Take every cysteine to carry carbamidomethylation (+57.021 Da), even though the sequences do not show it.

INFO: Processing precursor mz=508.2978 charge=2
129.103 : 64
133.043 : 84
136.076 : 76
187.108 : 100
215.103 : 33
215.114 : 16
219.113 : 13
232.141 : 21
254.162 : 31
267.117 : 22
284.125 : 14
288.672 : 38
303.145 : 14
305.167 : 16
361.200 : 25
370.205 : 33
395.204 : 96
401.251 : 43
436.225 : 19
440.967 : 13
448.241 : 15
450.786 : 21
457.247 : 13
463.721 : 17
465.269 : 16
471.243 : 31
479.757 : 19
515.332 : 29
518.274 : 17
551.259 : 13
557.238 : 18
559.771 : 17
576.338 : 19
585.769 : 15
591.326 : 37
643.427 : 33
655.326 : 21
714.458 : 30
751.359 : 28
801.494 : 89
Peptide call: DVSAKVRQL
Assignment confidence: 99%
Molecular formula: C43H78N14O14; Theoretical neutral mass: 1014.5822 Da; Error: -1.1 ppm; Explained intensity: 33%; Backbone bonds with an ion: 5 of 8; From protein: Conserved oligomeric Golgi complex subunit 4 (LOC113501375, A0A7E5WCD6); Measured neutral mass: 1014.581 Da
Annotation: [(187.108, "a2"), (801.494, "y7"), (401.251, "y7(2+)"), (215.103, "b2"), (643.427, "y5"), (370.205, "b7-17(2+)"), (714.458, "y6"), (515.332, "y4"), (450.786, "y8(2+)"), (284.125, "b3-18")]

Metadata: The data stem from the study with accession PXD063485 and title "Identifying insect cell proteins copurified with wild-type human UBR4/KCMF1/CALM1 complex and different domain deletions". Organism: Trichoplusia ni. Conditions of this sample: strain: High Five cells; material: purified recombinant human UBR4/KCMF1/CALM1 complex with copurified insect proteins; extract: HisTrap affinity and size-exclusion purification. Proteins were cut into peptides with Asp-N. The spectra come from Orbitrap Exploris 480, and fragmentation was by HCD.